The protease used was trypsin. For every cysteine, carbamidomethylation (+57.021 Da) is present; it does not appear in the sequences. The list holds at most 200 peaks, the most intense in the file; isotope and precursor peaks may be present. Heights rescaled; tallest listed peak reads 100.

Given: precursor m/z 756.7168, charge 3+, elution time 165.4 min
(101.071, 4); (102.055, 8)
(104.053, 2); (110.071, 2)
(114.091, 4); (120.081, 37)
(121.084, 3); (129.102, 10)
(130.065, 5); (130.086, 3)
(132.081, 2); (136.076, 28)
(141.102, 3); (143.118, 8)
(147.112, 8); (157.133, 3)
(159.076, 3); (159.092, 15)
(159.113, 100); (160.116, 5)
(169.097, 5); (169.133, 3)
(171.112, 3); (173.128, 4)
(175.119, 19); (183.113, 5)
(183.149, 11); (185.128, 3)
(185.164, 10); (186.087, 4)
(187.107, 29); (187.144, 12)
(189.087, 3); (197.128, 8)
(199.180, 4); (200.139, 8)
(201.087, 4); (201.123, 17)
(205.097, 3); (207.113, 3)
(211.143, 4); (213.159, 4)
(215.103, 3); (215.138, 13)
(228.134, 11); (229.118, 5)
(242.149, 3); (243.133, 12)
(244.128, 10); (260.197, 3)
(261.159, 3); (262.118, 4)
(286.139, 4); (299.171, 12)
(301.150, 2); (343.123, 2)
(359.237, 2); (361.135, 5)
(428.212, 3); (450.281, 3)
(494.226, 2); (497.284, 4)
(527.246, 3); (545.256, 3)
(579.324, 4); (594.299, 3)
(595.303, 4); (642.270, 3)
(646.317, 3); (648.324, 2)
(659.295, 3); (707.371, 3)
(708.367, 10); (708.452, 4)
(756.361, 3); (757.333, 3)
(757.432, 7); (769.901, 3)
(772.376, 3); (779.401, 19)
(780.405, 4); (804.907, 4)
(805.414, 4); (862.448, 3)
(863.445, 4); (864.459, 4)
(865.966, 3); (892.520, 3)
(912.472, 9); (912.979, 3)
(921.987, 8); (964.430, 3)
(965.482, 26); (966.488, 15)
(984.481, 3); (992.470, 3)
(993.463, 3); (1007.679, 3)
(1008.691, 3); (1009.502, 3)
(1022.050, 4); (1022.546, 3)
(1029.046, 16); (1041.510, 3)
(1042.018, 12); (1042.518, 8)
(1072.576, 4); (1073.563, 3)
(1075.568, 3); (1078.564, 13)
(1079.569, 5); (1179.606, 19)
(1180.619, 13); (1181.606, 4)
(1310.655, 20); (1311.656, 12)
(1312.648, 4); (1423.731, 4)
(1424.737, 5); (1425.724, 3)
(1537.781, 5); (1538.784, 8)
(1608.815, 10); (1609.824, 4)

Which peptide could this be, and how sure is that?
SVGSDTLANLMTLWAEEFKR
Estimated probability: 0.99

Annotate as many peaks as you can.
102.06 [Imm-E] | 104.05 [Imm-M] | 120.08 [Imm-F] | 121.08 [Imm-F 13C] | 157.13 [int LA-CO] | 159.09 [Imm-W] | 159.11 [a2+] | 160.12 [a2+ 13C] | 169.10 [b2-H2O+] | 175.12 [y1+] | 185.13 [int LA] | 186.09 [int AN] | 187.11 [b2+] | 187.14 [int TL-CO] | 197.13 [int TL-H2O] | 200.14 [int NL-CO] | 201.09 [int AE] | 215.14 [int TL] | 228.13 [int NL] | 244.13 [b3+] | 299.17 [int LAN] | 361.14 [int GSDT] | 450.28 [y3+] | 579.32 [y4+] | 708.37 [y5+] | 779.40 [y6+] | 780.41 [y6+ 13C] | 804.91 [y13++] | 805.41 [y13++ 13C] | 965.48 [y7+] | 966.49 [y7+ 13C] | 1041.51 [y18++] | 1078.56 [y8+] | 1079.57 [y8+ 13C] | 1179.61 [y9+] | 1180.62 [y9+ 13C] | 1310.66 [y10+] | 1311.66 [y10+ 13C] | 1423.73 [y11+] | 1424.74 [y11+ 13C] | 1537.78 [y12+] | 1538.78 [y12+ 13C] | 1608.82 [y13+] | 1609.82 [y13+ 13C]

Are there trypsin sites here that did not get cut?
The enzyme failed to cut after K19, giving a count of 1.

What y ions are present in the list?
y1, y3, y4, y5, y6, y7, y8, y9, y10, y11, y12, y13 and y18.

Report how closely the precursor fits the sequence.
+1.3 ppm, based on a calculated m/z of 756.7158.

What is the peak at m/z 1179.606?
The m/z 1179.606 peak is y9+, meaning the last 9 residues (TLWAEEFKR), charge 1+.